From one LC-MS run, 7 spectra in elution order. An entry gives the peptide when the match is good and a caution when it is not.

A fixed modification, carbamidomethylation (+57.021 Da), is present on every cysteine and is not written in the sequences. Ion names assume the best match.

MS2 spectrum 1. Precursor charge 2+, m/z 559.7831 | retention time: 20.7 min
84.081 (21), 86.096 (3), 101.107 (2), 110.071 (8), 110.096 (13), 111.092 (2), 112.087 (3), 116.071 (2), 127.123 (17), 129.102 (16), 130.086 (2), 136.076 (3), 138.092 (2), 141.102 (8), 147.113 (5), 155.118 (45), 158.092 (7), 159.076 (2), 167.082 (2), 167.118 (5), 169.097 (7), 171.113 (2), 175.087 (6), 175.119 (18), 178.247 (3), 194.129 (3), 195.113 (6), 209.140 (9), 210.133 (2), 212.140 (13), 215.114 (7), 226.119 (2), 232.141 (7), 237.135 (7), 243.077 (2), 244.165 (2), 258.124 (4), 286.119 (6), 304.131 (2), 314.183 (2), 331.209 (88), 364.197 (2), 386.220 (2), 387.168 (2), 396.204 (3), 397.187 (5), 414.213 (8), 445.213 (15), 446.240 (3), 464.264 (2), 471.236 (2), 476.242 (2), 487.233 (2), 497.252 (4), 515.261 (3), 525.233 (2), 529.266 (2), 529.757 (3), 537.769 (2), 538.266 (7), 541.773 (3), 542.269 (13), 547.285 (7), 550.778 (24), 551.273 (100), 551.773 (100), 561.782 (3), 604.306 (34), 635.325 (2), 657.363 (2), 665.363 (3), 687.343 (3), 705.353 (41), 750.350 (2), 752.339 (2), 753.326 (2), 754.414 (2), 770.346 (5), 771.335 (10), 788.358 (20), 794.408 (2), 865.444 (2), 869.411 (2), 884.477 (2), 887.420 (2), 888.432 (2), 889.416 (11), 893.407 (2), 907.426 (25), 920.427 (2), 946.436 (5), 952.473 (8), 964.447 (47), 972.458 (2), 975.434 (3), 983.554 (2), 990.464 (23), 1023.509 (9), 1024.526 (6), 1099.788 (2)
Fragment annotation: 147.113 is y1 +K; 446.240 is y4 +NNA; 604.306 is y6 +TG; 705.353 is y7 +T; 414.213 is b3 +IYH; 515.261 is b4 +T; 972.458 is b9; 129.102 is y1-H2O; 130.086 is y1-NH3; 314.183 is y3-H2O; 687.343 is y7-H2O; 396.204 is b3-H2O; 497.252 is b4-H2O; 770.346 is b7-NH3; 386.220 is a3; 550.778 is p-H2O(2+); 551.273 is p-NH3(2+); 84.081 is Imm-K-NH3; 86.096 is Imm-L/I; 101.107 is Imm-K; 110.071 is Imm-H; 136.076 is Imm-Y; 551.773 is p-NH3(2+) isotope
Peptide call: IYHTTGNNAK (0.90)

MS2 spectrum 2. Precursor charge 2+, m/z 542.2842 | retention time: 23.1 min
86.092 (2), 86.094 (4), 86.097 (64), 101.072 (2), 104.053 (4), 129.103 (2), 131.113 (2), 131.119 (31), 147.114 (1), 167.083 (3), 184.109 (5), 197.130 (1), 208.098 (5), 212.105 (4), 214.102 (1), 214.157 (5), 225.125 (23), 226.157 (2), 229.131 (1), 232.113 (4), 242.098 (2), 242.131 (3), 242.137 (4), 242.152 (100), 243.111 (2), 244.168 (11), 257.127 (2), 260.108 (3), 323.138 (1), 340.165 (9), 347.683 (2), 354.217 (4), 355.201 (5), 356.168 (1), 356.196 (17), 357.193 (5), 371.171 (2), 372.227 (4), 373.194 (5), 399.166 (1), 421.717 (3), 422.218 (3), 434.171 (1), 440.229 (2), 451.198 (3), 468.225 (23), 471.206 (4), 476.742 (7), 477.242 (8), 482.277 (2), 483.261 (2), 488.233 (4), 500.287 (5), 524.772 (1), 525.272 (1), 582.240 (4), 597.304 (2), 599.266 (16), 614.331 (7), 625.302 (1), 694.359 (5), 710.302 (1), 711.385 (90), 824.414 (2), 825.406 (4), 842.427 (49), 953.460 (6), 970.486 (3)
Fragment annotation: 147.114 is y1 +K; 244.168 is y2 +P; 372.227 is y3 +Q; 500.287 is y4 +Q; 614.331 is y5 +N; 711.385 is y6 +P; 356.196 is y6(2+); 842.427 is y7 +M; 421.717 is y7(2+); 970.486 is y8 +Q; 242.152 is b2 +IQ; 373.194 is b3 +M; 129.103 is y1-H2O; 226.157 is y2-H2O; 354.217 is y3-H2O; 355.201 is y3-NH3; 482.277 is y4-H2O; 483.261 is y4-NH3; 242.131 is y4-NH3(2+); 597.304 is y5-NH3; 694.359 is y6-NH3; 347.683 is y6-NH3(2+); 825.406 is y7-NH3; 953.460 is y8-NH3; 225.125 is b2-NH3; 356.168 is b3-NH3; 214.157 is a2; 184.109 is int. PN-CO; 212.105 is int. PN; 229.131 is int. QQ-CO; 232.113 is int. QM-CO; 243.111 is int. NQ; 257.127 is int. QQ; 260.108 is int. QM; 340.165 is int. PNQ; 371.171 is int. NQQ; 468.225 is int. PNQQ; 471.206 is int. QMPN; 86.097 is Imm-L/I; 101.072 is Imm-Q; 104.053 is Imm-M; 422.218 is y7(2+) isotope
Peptide call: IQMPNQQPK (0.99)

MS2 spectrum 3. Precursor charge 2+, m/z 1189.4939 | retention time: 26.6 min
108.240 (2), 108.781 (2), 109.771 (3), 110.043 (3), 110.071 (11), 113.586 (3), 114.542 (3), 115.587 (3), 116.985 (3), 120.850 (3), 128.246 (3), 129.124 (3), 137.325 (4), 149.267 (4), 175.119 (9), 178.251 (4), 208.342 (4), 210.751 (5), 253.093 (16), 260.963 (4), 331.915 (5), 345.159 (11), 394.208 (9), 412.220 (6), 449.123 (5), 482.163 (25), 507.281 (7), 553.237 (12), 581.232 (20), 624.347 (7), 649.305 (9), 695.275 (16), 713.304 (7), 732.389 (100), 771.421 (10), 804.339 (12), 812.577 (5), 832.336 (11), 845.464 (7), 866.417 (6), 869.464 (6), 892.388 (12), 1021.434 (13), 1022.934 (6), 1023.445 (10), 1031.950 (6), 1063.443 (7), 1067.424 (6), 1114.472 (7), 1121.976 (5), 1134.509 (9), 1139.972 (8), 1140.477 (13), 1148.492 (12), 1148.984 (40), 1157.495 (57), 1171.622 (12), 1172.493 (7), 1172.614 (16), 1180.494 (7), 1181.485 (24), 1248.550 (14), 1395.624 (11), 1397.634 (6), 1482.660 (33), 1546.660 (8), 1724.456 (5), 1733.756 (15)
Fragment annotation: 175.119 is y1 +R; 713.304 is y5; 1546.660 is y12; 253.093 is b2 +HD; 482.163 is b4 +ND; 581.232 is b5 +V; 695.275 is b6 +N; 832.336 is b7 +H; 649.305 is y5-CH4SO; 892.388 is y7-CH4SO; 1021.434 is y8-CH4SO; 1067.424 is y8-H2O; 1181.485 is y9-NH3; 1395.624 is y11-CH4SO; 1482.660 is y12-CH4SO; 1733.756 is y14-CH4SO; 553.237 is a5; 804.339 is a7; 1157.495 is p-CH4SO(2+); 110.071 is Imm-H
Peptide call: HDNDVNHSFNIENEM(+15.99)NNYR (0.90)

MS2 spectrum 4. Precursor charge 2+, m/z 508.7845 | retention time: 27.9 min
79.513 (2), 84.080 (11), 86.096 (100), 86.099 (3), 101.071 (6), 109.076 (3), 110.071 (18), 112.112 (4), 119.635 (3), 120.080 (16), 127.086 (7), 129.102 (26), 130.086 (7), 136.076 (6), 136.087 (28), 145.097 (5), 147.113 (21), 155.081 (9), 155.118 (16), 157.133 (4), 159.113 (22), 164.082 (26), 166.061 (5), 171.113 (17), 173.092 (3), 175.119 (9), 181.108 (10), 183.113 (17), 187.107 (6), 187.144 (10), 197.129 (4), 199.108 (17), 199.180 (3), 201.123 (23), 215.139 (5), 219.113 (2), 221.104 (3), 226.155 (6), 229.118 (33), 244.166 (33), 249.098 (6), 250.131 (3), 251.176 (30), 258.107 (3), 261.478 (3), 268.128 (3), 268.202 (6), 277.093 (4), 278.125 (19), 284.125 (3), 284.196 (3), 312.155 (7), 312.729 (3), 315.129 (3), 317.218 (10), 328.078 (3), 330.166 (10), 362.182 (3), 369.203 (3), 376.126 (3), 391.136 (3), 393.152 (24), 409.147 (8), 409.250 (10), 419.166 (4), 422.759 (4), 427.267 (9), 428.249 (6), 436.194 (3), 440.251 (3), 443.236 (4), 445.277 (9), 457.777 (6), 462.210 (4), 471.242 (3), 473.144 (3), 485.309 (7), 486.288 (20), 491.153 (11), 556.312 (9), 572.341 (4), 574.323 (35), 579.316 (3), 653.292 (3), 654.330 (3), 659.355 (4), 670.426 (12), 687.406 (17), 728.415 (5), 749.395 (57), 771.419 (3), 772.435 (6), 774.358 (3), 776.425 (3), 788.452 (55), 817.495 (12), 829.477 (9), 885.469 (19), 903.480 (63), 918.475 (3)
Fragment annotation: 147.113 is y1 +K; 317.218 is y3 +GL; 445.277 is y4 +Q; 574.323 is y5 +E; 687.406 is y6 +I; 788.452 is y7 +T; 903.480 is y8 +D; 229.118 is b2 +ID; 330.166 is b3 +T; 129.102 is y1-H2O; 130.086 is y1-NH3; 427.267 is y4-H2O; 428.249 is y4-NH3; 556.312 is y5-H2O; 771.419 is y7-NH3; 885.469 is y8-H2O; 443.236 is y8-H2O(2+); 312.155 is b3-H2O; 201.123 is a2; 315.129 is int. EQG; 84.080 is Imm-K-NH3; 86.096 is Imm-L/I; 101.071 is Imm-Q
Peptide call: IDTIEQGLK (0.99)

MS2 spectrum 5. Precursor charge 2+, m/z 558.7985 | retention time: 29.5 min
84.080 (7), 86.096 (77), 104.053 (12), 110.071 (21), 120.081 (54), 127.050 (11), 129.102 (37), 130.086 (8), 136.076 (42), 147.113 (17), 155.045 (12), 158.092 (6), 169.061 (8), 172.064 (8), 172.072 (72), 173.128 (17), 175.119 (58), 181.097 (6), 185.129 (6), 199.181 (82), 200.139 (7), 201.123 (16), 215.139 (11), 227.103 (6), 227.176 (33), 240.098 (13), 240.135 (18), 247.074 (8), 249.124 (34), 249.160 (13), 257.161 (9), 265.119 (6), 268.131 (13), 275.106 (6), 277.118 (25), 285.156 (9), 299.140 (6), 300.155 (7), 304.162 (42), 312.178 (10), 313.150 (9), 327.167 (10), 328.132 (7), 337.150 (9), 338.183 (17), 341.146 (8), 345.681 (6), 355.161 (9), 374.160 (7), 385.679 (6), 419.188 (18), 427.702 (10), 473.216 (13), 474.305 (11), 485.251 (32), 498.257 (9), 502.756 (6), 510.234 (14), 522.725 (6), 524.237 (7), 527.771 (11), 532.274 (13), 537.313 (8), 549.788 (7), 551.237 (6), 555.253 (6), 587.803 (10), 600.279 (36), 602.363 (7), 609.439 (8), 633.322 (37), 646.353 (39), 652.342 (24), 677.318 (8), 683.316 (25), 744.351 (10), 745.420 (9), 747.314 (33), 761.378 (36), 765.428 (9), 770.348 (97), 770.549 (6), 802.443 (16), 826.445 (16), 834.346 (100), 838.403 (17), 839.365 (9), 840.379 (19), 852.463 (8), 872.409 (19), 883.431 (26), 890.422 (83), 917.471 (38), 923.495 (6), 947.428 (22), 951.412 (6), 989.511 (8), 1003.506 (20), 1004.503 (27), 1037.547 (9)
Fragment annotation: 175.119 is y1 +R; 304.162 is y2 +E; 419.188 is y3 +D; 532.274 is y4 +L; 633.322 is y5 +T; 761.378 is y6 +Q; 890.422 is y7 +E; 1003.506 is y8 +L; 227.176 is b2 +LL; 158.092 is y1-NH3; 744.351 is y6-NH3; 872.409 is y7-H2O; 199.181 is a2; 549.788 is p-H2O(2+); 86.096 is Imm-L/I
Peptide call: LLEQTLDER (0.99)
Likely co-fragmented peptide: GNLSM(+15.99)DFYR, charge 2, m/z 559.75; its peaks: 172.072 is b2; 285.156 is b3; 338.183 is y2; 485.251 is y3; 600.279 is y4; 747.314 is y5; 834.346 is y6; 947.428 is y7

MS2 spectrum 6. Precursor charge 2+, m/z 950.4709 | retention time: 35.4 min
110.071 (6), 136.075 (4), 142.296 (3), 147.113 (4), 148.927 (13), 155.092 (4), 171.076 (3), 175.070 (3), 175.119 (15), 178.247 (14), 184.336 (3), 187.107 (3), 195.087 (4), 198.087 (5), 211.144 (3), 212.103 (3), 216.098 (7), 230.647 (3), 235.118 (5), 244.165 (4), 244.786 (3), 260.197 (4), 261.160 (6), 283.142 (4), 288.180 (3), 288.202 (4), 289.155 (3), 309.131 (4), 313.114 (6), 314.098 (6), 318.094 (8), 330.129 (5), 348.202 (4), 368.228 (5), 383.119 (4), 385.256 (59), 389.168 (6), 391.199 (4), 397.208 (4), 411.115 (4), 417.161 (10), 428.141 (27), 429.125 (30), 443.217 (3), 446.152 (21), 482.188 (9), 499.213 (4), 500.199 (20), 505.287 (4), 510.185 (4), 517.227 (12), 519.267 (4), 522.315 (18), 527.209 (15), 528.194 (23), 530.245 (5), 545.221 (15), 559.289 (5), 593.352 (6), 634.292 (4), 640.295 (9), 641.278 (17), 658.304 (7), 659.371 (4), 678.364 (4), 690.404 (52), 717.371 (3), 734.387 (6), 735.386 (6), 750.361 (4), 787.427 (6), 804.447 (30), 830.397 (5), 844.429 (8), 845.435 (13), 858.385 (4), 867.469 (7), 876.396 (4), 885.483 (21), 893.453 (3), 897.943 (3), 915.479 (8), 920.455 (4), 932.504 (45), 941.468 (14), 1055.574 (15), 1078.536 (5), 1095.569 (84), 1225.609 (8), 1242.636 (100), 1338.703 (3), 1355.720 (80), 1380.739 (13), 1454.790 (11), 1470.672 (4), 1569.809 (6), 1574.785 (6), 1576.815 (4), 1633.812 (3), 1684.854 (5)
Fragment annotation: 175.119 is y1 +R; 288.202 is y2 +L; 385.256 is y3 +P; 522.315 is y4 +H; 593.352 is y5 +A; 690.404 is y6 +P; 804.447 is y7 +N; 932.504 is y8 +Q; 1095.569 is y9 +Y; 1242.636 is y10 +F; 1355.720 is y11 +L; 678.364 is y11(2+); 1454.790 is y12 +V; 1569.809 is y13 +D; 1684.854 is y14 +D; 216.098 is b2 +QS; 446.152 is b4 +DD; 545.221 is b5 +V; 658.304 is b6 +L; 368.228 is y3-NH3; 505.287 is y4-NH3; 787.427 is y7-NH3; 915.479 is y8-NH3; 1078.536 is y9-NH3; 1225.609 is y10-NH3; 1338.703 is y11-NH3; 198.087 is b2-H2O; 313.114 is b3-H2O; 314.098 is b3-NH3; 428.141 is b4-H2O; 429.125 is b4-NH3; 527.209 is b5-H2O; 528.194 is b5-NH3; 640.295 is b6-H2O; 641.278 is b6-NH3; 517.227 is a5; 941.468 is p-H2O(2+); 211.144 is int. PL; 212.103 is int. NP; 235.118 is int. HP; 261.160 is int. LF; 283.142 is int. NPA; 318.094 is int. SDD; 330.129 is int. DDV; 348.202 is int. HPL; 417.161 is int. SDDV; 443.217 is int. DDVL; 110.071 is Imm-H; 136.075 is Imm-Y
Peptide call: QSDDVLFYQNPAHPLR (0.99)

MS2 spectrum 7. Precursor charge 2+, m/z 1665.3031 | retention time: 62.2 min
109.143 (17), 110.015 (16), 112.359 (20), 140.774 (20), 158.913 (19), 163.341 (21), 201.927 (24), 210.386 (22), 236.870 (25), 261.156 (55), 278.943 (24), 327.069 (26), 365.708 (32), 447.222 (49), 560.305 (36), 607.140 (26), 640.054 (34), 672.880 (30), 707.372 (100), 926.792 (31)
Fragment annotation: 261.156 is y2 +NK; 447.222 is y4 +AD; 560.305 is y5 +L; 707.372 is y6 +F
Peptide call: LQQGDGGSLEM(+15.99)TSLDLAEASEFEVVFLADNK (0.55); LQQGDGGSLEMTSLDLSKASEFEVVFLADNK picked at isotope +1 (0.05); something unlisted (0.40)
Another sequence also explains some of the peaks.

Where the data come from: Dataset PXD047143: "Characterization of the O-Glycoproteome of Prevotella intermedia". Origin (species): Prevotella intermedia ATCC 25611 = DSM 20706. Proteins were digested with trypsin. Instrument used: Orbitrap Fusion Lumos.